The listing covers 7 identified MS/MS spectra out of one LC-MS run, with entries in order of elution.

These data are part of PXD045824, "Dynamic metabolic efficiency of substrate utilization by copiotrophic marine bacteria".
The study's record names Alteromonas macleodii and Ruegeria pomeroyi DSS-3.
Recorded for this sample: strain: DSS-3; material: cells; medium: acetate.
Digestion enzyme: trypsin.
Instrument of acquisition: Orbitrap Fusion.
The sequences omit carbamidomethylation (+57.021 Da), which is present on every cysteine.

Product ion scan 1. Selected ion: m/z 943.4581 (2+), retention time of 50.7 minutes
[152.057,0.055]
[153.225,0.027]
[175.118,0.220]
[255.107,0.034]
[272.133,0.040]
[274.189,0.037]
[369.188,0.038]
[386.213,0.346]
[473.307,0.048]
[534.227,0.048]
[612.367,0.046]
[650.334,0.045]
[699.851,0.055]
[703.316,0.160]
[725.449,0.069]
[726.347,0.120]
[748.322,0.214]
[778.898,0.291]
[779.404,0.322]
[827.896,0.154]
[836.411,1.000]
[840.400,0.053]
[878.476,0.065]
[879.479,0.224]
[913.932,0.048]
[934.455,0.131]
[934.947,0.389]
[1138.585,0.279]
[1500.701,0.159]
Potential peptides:
1. VDDRFDVAKNPNEPNR: 90%
Explained peaks: {"y14++": 836.411, "prec-NH3++": 934.947, "y3": 386.213, "y13++ isotope": 779.404, "y13++": 778.898, "y10": 1138.585, "y1": 175.118, "b6": 748.322, "b13": 1500.701, "y14-NH3++": 827.896, "prec-H2O++": 934.455, "y6": 726.347, "y7": 840.400, "internal-DDRF": 534.227, "y2-NH3": 272.133, "y3-NH3": 369.188}

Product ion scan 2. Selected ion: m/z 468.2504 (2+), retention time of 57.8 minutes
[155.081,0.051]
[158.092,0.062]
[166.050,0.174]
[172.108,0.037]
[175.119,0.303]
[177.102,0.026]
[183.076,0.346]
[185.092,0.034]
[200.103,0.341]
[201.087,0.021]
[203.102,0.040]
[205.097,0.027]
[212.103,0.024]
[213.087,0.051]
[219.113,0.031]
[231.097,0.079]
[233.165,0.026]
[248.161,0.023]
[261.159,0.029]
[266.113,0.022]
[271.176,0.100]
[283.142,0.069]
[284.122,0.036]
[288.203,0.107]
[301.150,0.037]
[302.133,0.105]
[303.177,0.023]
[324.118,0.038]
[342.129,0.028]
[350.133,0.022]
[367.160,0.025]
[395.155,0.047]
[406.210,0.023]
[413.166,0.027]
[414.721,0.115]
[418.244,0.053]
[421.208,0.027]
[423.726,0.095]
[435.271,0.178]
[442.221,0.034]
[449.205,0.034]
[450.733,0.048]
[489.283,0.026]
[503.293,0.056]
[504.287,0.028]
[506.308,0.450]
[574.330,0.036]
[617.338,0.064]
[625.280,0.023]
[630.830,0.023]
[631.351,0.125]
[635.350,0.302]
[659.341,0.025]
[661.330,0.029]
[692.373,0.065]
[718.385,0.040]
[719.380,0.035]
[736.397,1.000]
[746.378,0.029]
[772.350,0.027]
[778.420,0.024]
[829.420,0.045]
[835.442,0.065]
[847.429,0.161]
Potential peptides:
1. AQTEAFLR: 99%
Explained peaks: {"y6": 736.397, "y4": 506.308, "b2-NH3": 183.076, "b2": 200.103, "y1": 175.119, "y5": 635.350, "y3": 435.271, "y7-NH3": 847.429, "y2": 288.203, "internal-TEA": 302.133, "y2-NH3": 271.176, "y7-H2O++": 423.726, "internal-TE": 231.097, "b3-H2O": 283.142, "y5-H2O": 617.338, "y1-NH3": 158.092, "y3-NH3": 418.244, "internal-TE-H2O": 213.087, "y6-H2O": 718.385, "internal-TE-CO": 203.102, "a2": 172.108, "b3": 301.150, "b3-NH3": 284.122, "internal-TEAF": 449.205, "internal-AF": 219.113, "internal-FL": 261.159, "b4-NH3": 413.166, "internal-FL-CO": 233.165, "y4-NH3": 489.283, "internal-EA": 201.087}

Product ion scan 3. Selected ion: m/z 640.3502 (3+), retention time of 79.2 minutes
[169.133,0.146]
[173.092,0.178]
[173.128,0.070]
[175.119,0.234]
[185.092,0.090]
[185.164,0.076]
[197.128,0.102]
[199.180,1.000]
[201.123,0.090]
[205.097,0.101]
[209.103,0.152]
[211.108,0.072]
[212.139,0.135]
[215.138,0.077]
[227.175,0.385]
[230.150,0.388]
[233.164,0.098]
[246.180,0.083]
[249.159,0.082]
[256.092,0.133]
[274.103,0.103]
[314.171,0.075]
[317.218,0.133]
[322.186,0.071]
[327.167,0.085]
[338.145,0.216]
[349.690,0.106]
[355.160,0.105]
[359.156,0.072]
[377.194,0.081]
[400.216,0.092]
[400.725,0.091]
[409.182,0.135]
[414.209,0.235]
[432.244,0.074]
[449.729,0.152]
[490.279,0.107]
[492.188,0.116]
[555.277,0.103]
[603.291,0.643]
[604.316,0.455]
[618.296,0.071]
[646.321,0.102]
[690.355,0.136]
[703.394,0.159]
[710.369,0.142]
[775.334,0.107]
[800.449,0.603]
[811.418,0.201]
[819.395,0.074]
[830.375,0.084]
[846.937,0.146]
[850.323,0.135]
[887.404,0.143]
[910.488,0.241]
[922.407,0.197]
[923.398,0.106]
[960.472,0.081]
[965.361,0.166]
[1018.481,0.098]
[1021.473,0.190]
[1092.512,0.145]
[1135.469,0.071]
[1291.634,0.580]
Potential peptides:
1. LLTATKPSFCPVTADAVK: 99%
Explained peaks: {"a2": 199.180, "y8": 800.449, "y12": 1291.634, "b2": 227.175, "y7": 703.394, "y16++": 846.937, "y13++": 710.369, "y3": 317.218, "internal-PSFC": 492.188, "internal-PVTADA": 555.277, "y12++": 646.321, "y8++": 400.725, "y2": 246.180, "y9": 960.472, "y4": 432.244, "internal-TADA": 359.156}

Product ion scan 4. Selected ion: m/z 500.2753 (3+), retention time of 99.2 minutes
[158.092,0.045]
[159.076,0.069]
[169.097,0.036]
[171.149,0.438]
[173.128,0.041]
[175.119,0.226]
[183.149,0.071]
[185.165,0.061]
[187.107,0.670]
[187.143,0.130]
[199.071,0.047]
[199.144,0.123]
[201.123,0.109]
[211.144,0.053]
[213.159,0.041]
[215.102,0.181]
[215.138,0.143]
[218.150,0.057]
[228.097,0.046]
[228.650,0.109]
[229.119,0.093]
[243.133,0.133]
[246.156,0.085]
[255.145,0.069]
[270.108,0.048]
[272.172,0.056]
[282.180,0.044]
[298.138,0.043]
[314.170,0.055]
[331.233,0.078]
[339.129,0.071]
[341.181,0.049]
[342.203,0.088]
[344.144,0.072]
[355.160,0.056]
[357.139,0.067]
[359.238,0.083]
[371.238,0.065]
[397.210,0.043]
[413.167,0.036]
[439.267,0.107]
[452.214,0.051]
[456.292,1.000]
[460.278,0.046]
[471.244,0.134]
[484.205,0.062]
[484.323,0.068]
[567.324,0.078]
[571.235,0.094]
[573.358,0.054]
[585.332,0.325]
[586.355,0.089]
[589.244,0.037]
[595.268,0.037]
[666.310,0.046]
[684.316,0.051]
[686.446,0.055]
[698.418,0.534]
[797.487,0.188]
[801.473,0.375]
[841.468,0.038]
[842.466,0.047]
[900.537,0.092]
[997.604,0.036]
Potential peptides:
1. DVESASLVIEPLAR: 99%
Explained peaks: {"y4": 456.292, "a2": 187.107, "y6": 698.418, "y5": 585.332, "y1": 175.119, "y7": 797.487, "b2": 215.102, "internal-IE-CO": 215.138, "internal-IE": 243.133, "internal-SL": 201.123, "y4++": 228.650, "y4-NH3": 439.267, "b6-H2O": 571.235, "internal-VE": 229.119, "internal-VIE": 342.203, "y2": 246.156, "y3": 359.238, "y5-H2O": 567.324, "b3": 344.144, "internal-PL-CO": 183.149, "internal-SA": 159.076, "b5-H2O": 484.205, "internal-LV-CO": 185.165, "internal-PL": 211.144, "b7-H2O": 684.316, "y1-NH3": 158.092, "internal-PLA": 282.180, "internal-LV": 213.159, "internal-SL-CO": 173.128, "b6": 589.244, "y9": 997.604, "b4-H2O": 413.167}

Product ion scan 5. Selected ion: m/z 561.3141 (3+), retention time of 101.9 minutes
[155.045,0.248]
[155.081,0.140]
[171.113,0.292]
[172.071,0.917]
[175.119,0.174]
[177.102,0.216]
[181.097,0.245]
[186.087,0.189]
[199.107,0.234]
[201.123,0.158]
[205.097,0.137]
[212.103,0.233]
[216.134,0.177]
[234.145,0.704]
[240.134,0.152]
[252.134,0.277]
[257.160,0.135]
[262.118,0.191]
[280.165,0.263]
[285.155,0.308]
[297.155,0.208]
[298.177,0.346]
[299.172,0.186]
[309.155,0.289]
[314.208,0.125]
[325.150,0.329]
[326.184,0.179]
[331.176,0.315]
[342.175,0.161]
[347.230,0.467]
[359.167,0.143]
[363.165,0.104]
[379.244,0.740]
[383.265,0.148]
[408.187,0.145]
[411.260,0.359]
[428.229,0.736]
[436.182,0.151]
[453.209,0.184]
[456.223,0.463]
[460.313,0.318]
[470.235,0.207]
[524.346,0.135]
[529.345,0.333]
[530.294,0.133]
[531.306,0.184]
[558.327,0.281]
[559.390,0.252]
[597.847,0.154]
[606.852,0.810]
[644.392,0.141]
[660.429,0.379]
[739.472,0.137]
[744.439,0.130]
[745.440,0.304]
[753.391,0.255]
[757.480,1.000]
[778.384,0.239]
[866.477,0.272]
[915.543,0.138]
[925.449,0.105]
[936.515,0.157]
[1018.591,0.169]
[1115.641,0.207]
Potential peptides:
1. GNLGQPPGGFPTVILSK: 99%
Explained peaks: {"y7": 757.480, "b2": 172.071, "y12++": 606.852, "y7++": 379.244, "y2": 234.145, "y3": 347.230, "internal-PPGGF": 456.223, "y6": 660.429, "internal-PTVI": 411.260, "internal-PTV": 298.177, "b4-NH3": 325.150, "y4": 460.313, "b3": 285.155, "internal-LG": 171.113, "internal-PPGG": 309.155, "y11++": 558.327, "internal-PPG": 252.134, "internal-PTV-H2O": 280.165, "b2-NH3": 155.045, "internal-PT-H2O": 181.097, "b9": 778.384, "internal-PT": 199.107, "internal-PGG": 212.103, "internal-GF-CO": 177.102, "b5": 470.235, "y11": 1115.641, "internal-GGF": 262.118, "internal-GQ": 186.087, "internal-LGQ": 299.172, "b5-NH3": 453.209, "y2-H2O": 216.134, "y10": 1018.591, "b4": 342.175, "internal-TV": 201.123, "y12-H2O++": 597.847, "internal-PG": 155.081, "y7-H2O": 739.472, "internal-GF": 205.097, "a3": 257.160, "internal-PTVIL": 524.346, "internal-TVI": 314.208, "b10": 925.449}

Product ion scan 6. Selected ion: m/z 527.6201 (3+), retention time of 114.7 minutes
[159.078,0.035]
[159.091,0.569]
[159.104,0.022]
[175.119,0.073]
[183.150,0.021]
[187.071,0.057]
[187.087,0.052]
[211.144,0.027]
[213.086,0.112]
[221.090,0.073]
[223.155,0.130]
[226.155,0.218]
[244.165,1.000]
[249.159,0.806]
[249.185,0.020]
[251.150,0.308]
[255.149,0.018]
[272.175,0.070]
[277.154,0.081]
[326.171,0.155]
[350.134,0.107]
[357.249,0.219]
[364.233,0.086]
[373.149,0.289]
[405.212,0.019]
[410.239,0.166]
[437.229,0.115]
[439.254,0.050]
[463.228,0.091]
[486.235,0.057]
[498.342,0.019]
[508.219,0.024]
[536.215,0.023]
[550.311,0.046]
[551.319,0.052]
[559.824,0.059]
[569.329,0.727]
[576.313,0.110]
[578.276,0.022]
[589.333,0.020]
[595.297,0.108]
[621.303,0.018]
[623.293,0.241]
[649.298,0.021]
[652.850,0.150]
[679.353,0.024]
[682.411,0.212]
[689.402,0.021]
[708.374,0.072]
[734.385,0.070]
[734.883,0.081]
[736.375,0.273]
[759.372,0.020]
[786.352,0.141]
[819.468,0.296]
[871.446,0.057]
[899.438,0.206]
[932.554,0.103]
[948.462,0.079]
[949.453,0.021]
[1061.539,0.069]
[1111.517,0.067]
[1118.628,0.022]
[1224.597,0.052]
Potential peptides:
1. LYGEWLHIPDLPK: 99%
Explained peaks: {"y2": 244.165, "a2": 249.159, "y5": 569.329, "imm W": 159.091, "internal-LH": 251.150, "y7": 819.468, "internal-GEW": 373.149, "y3": 357.249, "y2-H2O": 226.155, "y6": 682.411, "b7": 899.438, "y7++": 410.239, "internal-IPD": 326.171, "y11++": 652.850, "internal-LH-CO": 223.155, "internal-WLH": 437.229, "internal-PD": 213.086, "internal-YGE": 350.134, "y8": 932.554, "internal-HIPD": 463.228, "internal-LHI": 364.233, "b2": 277.154, "y12++ isotope": 734.883, "internal-YG": 221.090, "y12++": 734.385, "y9++": 559.824, "internal-GEWL": 486.235, "internal-GE": 187.071, "a7": 871.446, "b10": 1224.597, "y5-H2O": 551.319, "internal-IPDL": 439.254, "internal-WLHI": 550.311, "internal-IP": 211.144, "internal-YGEW": 536.215, "y9": 1118.628, "internal-IP-CO": 183.150, "b5": 649.298, "a5": 621.303}

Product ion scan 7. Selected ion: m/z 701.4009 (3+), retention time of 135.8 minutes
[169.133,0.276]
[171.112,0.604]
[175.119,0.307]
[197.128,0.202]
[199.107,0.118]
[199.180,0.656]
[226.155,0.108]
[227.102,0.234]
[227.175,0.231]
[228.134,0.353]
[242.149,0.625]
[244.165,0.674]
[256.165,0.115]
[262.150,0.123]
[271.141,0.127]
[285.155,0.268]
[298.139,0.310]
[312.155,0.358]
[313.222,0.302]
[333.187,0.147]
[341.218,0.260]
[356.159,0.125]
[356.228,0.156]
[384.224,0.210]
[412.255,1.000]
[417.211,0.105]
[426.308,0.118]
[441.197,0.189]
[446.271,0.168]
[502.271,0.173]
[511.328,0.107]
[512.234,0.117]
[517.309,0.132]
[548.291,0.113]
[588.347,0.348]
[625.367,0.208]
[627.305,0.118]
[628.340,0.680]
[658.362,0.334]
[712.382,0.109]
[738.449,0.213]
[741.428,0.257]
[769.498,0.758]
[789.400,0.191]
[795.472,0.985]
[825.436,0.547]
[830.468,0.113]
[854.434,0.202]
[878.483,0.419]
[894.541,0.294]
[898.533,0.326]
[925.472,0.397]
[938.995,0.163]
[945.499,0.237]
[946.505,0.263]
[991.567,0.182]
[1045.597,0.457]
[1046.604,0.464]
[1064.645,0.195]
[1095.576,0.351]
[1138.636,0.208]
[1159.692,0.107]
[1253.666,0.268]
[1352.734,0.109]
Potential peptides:
1. IGGGVAGDVGAALGLVGINVPAPK: 99%
Explained peaks: {"y4": 412.255, "y8": 795.472, "y2": 244.165, "internal-ALG": 242.149, "b2": 171.112, "b12": 925.472, "b3": 228.134, "b14": 1095.576, "y9": 894.541, "b4": 285.155, "y7": 738.449, "b5": 384.224, "y6": 625.367, "b11": 854.434, "y11": 1064.645, "a5": 356.228, "internal-GGGV": 271.141, "b8": 627.305, "y5++": 256.165, "y2-H2O": 226.155, "y5": 511.328}
Another precursor seems to contribute: ILGGLPEAVDFLHLPNLER (3+), giving y1 175.119, b2 227.175, b4 341.218, y5 628.340, y6 741.428, y7 878.483, y8 991.567, y9 1138.636, y10 1253.666, y11 1352.734